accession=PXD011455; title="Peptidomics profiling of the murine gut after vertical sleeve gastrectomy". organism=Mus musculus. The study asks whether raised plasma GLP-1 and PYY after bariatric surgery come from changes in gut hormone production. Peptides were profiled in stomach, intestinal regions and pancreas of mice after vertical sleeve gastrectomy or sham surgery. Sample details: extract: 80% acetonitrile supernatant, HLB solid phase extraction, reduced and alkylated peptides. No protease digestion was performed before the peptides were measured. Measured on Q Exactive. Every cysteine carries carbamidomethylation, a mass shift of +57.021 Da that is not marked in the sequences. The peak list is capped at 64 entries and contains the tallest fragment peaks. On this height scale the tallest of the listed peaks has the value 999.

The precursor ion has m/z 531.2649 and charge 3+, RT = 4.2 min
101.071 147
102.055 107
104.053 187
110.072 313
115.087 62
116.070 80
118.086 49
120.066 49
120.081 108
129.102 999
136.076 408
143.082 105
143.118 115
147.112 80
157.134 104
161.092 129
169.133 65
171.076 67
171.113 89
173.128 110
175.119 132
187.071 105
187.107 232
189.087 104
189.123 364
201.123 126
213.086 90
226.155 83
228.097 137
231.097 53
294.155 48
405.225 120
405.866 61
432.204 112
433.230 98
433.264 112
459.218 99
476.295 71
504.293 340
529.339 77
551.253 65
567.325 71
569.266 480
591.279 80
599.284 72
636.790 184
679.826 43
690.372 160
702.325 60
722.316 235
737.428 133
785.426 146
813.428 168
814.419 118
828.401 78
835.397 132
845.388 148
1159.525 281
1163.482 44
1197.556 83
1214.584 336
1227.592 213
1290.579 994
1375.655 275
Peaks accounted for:
m/z 104.053: imm(M)
m/z 110.072: imm(H)
m/z 136.076: imm(Y)
m/z 171.113: y2-H2O
m/z 189.123: y2
m/z 432.204: b4
m/z 551.253: b5-H2O
m/z 569.266: b5
m/z 636.790: b11-H2O 2+
m/z 679.826: y12-H2O 2+
m/z 702.325: b12 2+
m/z 722.316: internal PKYSDM
m/z 1159.525: b10
m/z 1290.579: b11
Candidate: KSTDHPKYSDMIVA
Confidence: probable
Theoretical neutral mass: 1590.7712 Da; Error: +1.1 ppm; Explained intensity: 36%; Bonds covered: 5 of 13; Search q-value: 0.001; Precursor neutral mass: 1590.773 Da